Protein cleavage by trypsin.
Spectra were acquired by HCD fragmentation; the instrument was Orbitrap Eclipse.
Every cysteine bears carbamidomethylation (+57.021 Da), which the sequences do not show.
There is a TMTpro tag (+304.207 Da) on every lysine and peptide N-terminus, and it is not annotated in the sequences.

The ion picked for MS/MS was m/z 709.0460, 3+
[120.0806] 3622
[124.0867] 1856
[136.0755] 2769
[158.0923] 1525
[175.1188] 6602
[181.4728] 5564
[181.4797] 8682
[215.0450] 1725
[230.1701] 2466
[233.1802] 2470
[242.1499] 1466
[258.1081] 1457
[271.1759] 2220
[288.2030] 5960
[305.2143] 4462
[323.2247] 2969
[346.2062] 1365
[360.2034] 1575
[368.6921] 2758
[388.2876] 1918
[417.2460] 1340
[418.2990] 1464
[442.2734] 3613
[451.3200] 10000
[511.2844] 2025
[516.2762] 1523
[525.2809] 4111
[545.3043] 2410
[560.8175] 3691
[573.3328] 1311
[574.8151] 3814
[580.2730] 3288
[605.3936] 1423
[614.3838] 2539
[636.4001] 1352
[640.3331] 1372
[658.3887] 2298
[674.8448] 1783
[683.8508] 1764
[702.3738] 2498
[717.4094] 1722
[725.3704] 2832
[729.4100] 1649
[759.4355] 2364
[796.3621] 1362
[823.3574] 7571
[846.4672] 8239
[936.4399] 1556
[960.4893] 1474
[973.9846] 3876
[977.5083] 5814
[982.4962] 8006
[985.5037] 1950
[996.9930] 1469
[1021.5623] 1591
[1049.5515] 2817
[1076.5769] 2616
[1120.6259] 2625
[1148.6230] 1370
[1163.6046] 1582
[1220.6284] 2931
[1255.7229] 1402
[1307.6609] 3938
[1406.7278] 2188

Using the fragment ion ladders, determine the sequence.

A precursor at m/z 709.0460 with charge 3+ means a neutral mass of 2124.116 Da.

y ladder, read from the C-terminal end, beginning with water plus a proton (19.018):
y1 175.1188: +156.1010 = R
y2 288.2030: +113.0842 = L/I
y3 417.2460: +129.0430 = E
y4 545.3043: +128.0583 = Q
y5 658.3887: +113.0844 = L/I
y6 759.4355: +101.0468 = T
y7 846.4672: +87.0317 = S
y8 977.5083: +131.0411 = M
y9 1076.5769: +99.0686 = V
y10 1163.6046: +87.0277 = S
y11 1220.6284: +57.0238 = G
y12 1307.6609: +87.0325 = S
y13 1406.7278: +99.0669 = V
Delta (MH+ - last y): 718.40 = an unassigned stretch

Take a proton (1.007) as the start and read the b series from the N-terminus:
b? 1049.5515: +1048.5442 = an unassigned stretch
b? 1148.6230: +99.0715 = V

From these steps alone: (718.40 Da)VSGSVMSTLQELR. Each L may be isoleucine.

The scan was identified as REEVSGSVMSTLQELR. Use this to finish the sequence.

[+304.2071]-REE weighs 718.393, for the gap of 718.40.
Total: 2124.117 Da calculated, 2124.116 Da from the precursor.

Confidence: confident
Peaks accounted for: y1-NH3 (158.0923); y1 (175.1188); int. LQ (242.1499); int. QE (258.1081); y2-NH3 (271.1759); y2 (288.2030); tag ion (305.2143); b3++ (360.2034); y3 (417.2460); b7-H2O++ (516.2762); b7++ (525.2809); y4 (545.3043); b2-NH3 (573.3328); b8++ (574.8151); b9++ (640.3331); y5 (658.3887); b10-H2O++ (674.8448); b10++ (683.8508); b3-NH3 (702.3738); b11-H2O++ (725.3704); y6 (759.4355); y7 (846.4672); y8-NH3 (960.4893); y8 (977.5083); a7 (1021.5623); b7 (1049.5515); y9 (1076.5769); a8 (1120.6259); b8 (1148.6230); y10 (1163.6046); y11 (1220.6284); y12 (1307.6609); y13 (1406.7278)